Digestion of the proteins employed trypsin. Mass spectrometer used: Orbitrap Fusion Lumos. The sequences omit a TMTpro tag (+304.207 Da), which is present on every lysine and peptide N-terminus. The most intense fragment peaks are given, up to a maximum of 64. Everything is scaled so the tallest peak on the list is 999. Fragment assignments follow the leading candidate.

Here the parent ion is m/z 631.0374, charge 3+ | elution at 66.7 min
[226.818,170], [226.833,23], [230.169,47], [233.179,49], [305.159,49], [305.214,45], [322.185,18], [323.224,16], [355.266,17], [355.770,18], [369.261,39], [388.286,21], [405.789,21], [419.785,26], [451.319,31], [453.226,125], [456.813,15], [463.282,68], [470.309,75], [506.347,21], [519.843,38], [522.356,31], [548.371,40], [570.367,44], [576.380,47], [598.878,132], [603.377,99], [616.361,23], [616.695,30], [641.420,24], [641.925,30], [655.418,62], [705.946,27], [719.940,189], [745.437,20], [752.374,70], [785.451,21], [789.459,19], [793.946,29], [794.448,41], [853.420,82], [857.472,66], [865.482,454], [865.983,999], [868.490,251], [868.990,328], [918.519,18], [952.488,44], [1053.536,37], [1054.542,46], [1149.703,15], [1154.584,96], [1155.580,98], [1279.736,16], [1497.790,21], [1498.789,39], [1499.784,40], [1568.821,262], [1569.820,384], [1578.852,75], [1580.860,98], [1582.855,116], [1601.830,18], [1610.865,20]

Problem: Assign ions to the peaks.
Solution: 322.19 is y2 +FR; 453.23 is y3 +M; 752.37 is y6 +GIE; 853.42 is y7 +T; 952.49 is y8 +V; 1053.54 is y9 +T; 1154.58 is y10 +T; 369.26 is b1(2+) +K; 419.79 is b2(2+) +T; 470.31 is b3(2+) +T; 519.84 is b4(2+) +V; 570.37 is b5(2+) +T; 598.88 is b6(2+) +G; 655.42 is b7(2+) +I; 719.94 is b8(2+) +E; 305.16 is y2-NH3; 305.21 is whole tag; 1054.54 is y9+i; 1155.58 is y10+i

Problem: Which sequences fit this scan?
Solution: KTTVTGIEMFR
P(correct): 99%

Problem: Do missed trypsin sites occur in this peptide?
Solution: 1 left uncut: after K1.

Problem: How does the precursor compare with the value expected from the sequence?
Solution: Calculated m/z: 631.0371; error: +0.5 ppm.

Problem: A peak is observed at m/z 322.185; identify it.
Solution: That peak, m/z 322.185, is y2: the last 2 residues (FR), charge 1+.

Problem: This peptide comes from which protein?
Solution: Elongation factor Tu (tuf, Q6MJ00), residues 255 to 265.